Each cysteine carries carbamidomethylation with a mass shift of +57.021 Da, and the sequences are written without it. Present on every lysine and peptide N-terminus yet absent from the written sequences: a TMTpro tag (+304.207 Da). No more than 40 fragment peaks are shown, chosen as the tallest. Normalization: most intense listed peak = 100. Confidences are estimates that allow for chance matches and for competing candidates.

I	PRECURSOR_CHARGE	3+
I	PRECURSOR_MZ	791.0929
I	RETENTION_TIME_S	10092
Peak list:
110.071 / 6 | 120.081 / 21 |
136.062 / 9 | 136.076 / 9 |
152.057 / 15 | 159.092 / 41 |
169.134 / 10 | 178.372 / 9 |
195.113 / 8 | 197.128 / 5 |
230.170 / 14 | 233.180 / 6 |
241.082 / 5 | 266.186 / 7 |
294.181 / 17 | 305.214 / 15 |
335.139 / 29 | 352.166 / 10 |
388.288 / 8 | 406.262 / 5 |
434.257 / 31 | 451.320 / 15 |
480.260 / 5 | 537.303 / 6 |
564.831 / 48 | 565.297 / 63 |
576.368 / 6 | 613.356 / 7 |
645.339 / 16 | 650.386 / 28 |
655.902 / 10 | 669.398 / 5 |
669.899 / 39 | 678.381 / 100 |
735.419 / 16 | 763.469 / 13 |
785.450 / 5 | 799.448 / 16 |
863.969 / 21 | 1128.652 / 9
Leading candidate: EFKDPLMQEPPVWF
Match probability: 99%
Mods: only the fixed ones
Formula: C101[13C]14H169N19[15N]4O28S
Precursor mass error: -0.4 ppm
Share of listed intensity explained: 45%
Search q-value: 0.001
Protein: Sigma intracellular receptor 2 (Tmem97, Q8VD00)
Residues: 53-66
Peptide ends: one end was not made by the enzyme
Order not fixed by the main ion series: F2-D4, P10-V12, W13-F14
Ions assigned: 120.081: imm(F) | 159.092: imm(W) | 294.181: int PPV | 305.214: intact tag | 352.166: y2 | 406.262: a1 | 434.257: b1 | 480.260: int PPVW | 564.831: b4(2+) | 613.356: b5(2+) | 645.339: y5 | 669.899: b6(2+) | 735.419: b7(2+) | 799.448: b8(2+) | 863.969: b9(2+) | 1128.652: b4

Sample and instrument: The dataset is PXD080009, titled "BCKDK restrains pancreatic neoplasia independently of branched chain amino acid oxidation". The sample analysed here came from Mus musculus. For digestion, trypsin was used. For these measurements the instrument was Orbitrap Fusion Lumos and fragmentation was done by HCD.